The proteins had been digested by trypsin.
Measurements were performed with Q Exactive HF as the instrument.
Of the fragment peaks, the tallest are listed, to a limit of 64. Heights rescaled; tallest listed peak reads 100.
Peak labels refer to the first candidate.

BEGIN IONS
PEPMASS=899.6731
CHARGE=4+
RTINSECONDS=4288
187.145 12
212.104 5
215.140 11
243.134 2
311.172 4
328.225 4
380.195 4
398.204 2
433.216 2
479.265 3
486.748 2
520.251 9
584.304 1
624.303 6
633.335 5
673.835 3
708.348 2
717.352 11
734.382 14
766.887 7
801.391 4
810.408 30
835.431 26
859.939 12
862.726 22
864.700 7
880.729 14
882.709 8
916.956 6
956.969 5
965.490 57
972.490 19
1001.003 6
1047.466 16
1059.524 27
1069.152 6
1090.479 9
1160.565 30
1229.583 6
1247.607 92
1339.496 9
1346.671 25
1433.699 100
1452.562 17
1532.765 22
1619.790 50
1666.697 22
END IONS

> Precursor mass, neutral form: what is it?
It is 3594.663 Da, since (m/z − 1.00728) × 4 gives that value.

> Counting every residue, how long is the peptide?
Peptide length = 35 residues.

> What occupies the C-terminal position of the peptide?
Arginine [R].

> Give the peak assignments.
[(187.145, "a2"), (212.104, "internal PN"), (215.140, "b2"), (243.134, "internal LE"), (311.172, "internal PNV"), (328.225, "b3"), (398.204, "internal PNVS"), (433.216, "y5"), (486.748, "y10 2+"), (520.251, "y6"), (584.304, "internal PNVSVS"), (624.303, "y13 2+"), (633.335, "y7"), (673.835, "y14 2+"), (708.348, "y15-H2O 2+"), (717.352, "y15 2+"), (734.382, "y8"), (766.887, "y16 2+"), (801.391, "y17-H2O 2+"), (810.408, "y17 2+"), (835.431, "y9"), (859.939, "y18 2+"), (916.956, "y19 2+"), (956.969, "y20-NH3 2+"), (965.490, "y20 2+"), (972.490, "y10"), (1001.003, "y21 2+"), (1059.524, "y11"), (1160.565, "y12"), (1229.583, "y13-H2O"), (1247.607, "y13"), (1346.671, "y14"), (1433.699, "y15"), (1532.765, "y16"), (1619.790, "y17"), (1666.697, "b15")]

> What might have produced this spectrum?
TLLEGEESRM(ox)SGEC(cam)APNVSVSVSTSHTTISGGGSR, probability 0.99

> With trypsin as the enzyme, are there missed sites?
missed=1; after R9.

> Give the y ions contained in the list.
y5, y6, y7, y8, y9, y10, y11, y12, y13, y14, y15, y16, y17, y18, y19, y20 and y21.

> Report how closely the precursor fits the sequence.
The deviation from the calculated m/z of 899.6704 is +3.0 ppm.

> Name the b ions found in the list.
b2, b3 and b15.